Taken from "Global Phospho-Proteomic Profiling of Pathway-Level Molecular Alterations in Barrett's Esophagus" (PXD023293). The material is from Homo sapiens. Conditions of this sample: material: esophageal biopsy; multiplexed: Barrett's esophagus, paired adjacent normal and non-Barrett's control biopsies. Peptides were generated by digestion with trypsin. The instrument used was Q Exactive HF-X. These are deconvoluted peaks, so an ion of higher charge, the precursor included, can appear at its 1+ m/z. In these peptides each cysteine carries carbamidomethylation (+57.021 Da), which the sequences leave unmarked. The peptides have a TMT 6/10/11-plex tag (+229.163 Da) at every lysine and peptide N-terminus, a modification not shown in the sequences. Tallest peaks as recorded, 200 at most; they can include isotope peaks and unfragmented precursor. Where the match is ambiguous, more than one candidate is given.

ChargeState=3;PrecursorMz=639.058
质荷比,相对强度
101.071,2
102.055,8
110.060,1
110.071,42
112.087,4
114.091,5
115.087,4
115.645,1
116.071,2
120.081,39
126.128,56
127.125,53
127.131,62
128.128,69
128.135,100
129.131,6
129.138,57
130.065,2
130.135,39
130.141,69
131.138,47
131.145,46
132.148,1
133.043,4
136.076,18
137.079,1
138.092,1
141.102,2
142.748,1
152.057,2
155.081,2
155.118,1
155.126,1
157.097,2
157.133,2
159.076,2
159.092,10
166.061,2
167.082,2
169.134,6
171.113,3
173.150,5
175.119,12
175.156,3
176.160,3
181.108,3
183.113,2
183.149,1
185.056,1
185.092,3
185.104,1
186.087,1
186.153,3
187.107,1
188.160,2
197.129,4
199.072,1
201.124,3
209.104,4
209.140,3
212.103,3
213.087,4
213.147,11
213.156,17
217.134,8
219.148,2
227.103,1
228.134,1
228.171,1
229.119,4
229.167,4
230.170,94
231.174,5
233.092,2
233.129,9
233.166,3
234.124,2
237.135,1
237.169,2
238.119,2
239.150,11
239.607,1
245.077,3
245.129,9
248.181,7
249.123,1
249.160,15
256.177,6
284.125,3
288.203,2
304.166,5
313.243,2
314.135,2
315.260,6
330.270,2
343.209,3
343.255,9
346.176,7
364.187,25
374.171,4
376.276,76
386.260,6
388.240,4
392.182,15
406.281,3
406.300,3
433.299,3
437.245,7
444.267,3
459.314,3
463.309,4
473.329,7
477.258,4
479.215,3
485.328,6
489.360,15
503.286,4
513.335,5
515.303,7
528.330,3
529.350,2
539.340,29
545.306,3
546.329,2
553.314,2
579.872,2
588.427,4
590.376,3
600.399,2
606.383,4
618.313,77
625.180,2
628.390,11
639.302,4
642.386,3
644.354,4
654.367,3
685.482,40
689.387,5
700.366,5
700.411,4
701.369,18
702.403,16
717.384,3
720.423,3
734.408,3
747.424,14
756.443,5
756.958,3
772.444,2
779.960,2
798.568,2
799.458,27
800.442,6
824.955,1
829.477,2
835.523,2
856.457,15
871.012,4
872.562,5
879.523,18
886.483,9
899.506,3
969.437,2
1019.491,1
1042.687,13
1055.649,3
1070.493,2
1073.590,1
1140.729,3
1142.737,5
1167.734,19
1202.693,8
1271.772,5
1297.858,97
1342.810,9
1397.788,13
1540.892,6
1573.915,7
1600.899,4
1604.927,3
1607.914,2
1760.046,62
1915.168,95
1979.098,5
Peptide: LCDVRPFLPVLK
ID confidence: 99%
Other contenders: none in contention
Mods: only the fixed ones
Backbone bonds with an ion: 10 of 11
Observed mass: 1914.152 Da
Order not shown by the fragments: P6-F7
Peak annotations:
- 376.276: y1
- 489.360: y2
- 588.427: y3
- 685.482: y4
- 798.568: y5
- 1042.687: y7
- 1297.858: y9
- 343.255: b1
- 503.286: b2
- 618.313: b3
- 717.384: b4
- 437.245: b5++
- 513.335: y7-NH3++
- 856.457: b5-NH3
- 477.258: b6-NH3++
- 315.260: a1
- 689.387: a4
- 1915.168: precursor
- 112.087: immonium R-NH3
- 120.081: immonium F
- 133.043: immonium C(cam)
- 230.170: tag ion
- 126.128: tag reporter
- 127.125: tag reporter
- 127.131: tag reporter
- 128.128: tag reporter
- 128.135: tag reporter
- 129.131: tag reporter
- 129.138: tag reporter
- 130.135: tag reporter
- 130.141: tag reporter
- 131.138: tag reporter
- 131.145: tag reporter
- 132.148: tag reporter M+1
- 231.174: tag ion M+1